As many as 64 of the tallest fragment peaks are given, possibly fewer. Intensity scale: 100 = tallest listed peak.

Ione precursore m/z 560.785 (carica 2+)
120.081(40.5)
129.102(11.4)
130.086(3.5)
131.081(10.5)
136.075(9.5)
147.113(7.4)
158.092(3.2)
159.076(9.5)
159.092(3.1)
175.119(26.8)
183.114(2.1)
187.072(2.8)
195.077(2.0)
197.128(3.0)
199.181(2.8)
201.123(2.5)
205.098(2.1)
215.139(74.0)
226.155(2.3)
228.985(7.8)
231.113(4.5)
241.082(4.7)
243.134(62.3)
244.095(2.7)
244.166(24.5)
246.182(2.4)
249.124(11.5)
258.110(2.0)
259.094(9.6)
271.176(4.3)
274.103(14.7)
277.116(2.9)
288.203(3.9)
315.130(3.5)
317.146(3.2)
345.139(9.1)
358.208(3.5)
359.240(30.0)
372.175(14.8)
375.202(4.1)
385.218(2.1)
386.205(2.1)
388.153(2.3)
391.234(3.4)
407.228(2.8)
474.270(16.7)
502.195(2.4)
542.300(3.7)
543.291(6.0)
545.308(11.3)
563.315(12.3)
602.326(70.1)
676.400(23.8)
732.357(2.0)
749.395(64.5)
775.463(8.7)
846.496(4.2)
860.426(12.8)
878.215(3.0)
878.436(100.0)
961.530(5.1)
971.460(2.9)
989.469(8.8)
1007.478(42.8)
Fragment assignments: no assignments
Top hit: not identified

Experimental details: Sample conditions: organism: Metallosphaera javensis and Candidatus Micrarchaeota ARM-1; material: whole cells; treatment: co-culture with symbiont ARM-1. Proteins were cut into peptides with trypsin. MS/MS on Orbitrap Exploris 480, fragmentation by HCD.